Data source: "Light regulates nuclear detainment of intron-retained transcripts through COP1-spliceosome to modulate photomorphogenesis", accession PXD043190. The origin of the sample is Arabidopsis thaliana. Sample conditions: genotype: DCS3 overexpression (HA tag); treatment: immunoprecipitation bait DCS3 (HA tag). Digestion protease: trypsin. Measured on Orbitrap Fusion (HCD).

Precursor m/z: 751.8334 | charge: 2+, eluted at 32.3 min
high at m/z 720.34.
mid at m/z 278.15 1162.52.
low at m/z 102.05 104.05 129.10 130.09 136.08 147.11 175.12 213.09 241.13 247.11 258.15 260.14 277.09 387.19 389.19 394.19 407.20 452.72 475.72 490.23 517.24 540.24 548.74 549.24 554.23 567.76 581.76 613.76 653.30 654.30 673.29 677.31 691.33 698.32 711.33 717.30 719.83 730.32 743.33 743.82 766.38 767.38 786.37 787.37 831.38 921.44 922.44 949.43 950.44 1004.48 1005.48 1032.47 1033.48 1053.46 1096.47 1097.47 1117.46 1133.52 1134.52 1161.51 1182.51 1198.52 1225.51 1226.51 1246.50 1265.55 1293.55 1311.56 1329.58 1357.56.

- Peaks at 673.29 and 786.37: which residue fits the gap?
  The residue matching the gap of 113.08 is leucine or isoleucine (L/I), residue mass 113.08.

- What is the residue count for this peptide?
  Peptide length = 12 residues.

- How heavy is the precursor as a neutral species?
  (m/z − 1.00728) × 2 = 1501.652 Da.

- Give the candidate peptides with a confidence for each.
  1. TREGNDLYM(ox)EMK - 99%

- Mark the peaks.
  102.05 (imm(E)), 104.05 (imm(M)), 129.10 (y1-H2O), 130.09 (y1-NH3), 136.08 (imm(Y)), 147.11 (y1), 241.13 (b2-NH3), 258.15 (b2), 260.14 (y2-H2O), 278.15 (y2), 387.19 (b3), 389.19 (y3-H2O), 407.20 (y3), 490.23 (y4-CH4SO), 548.74 (b9++), 554.23 (y4), 653.30 (y5-CH4SO), 673.29 (b6), 717.30 (y5), 719.83 (precursor-CH4SO++), 743.33 (precursor-NH3++), 766.38 (y6-CH4SO), 786.37 (b7), 921.44 (a8), 949.43 (b8), 1032.47 (b9-CH4SO), 1096.47 (b9), 1161.51 (b10-CH4SO), 1225.51 (b10)

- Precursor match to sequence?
  Compared with the calculated m/z (751.8343), the error amounts to -1.2 ppm.

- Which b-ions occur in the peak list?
  b2, b3, b6, b7, b8, b9 and b10.

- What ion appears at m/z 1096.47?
  The m/z 1096.47 peak is b9, meaning the first 9 residues (TREGNDLYM), charge 1+.

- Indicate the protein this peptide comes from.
  ATP synthase subunit beta, chloroplastic (atpB, P19366), residues 206 to 217.